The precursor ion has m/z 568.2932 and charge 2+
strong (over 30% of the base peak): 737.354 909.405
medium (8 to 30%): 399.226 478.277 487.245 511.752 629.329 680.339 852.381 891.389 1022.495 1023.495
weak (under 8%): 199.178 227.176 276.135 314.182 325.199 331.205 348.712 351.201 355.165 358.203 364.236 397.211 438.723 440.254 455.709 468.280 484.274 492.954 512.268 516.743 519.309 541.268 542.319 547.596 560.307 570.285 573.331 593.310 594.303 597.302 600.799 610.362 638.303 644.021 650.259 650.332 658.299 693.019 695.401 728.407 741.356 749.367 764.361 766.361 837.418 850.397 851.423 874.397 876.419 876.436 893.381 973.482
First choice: LLGDGSDFGVR, 99%
Modifications: none | Chemical formula: C49H78N14O17 | Precursor error: +4.3 ppm | Explained intensity: 51% | Backbone bonds with an ion: 8 of 10 | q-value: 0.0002 | Order not shown by the fragments: G9-R11
Ion assignments: 909.405 y9 | 737.354 y7 | 852.381 y8 | 478.277 y4 | 511.752 y10++ | 891.389 y9-H2O | 680.339 y6 | 1022.495 y10 | 399.226 b4 | 227.176 b2 | 593.310 y5 | 314.182 y3-NH3 | 199.178 a2 | 658.299 b7 | 331.205 y3

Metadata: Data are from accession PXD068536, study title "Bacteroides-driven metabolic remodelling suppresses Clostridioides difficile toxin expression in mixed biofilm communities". The origin of the sample is Phocaeicola dorei CL02T00C15. The proteins were cleaved with trypsin. The instrument in this experiment was timsTOF Pro.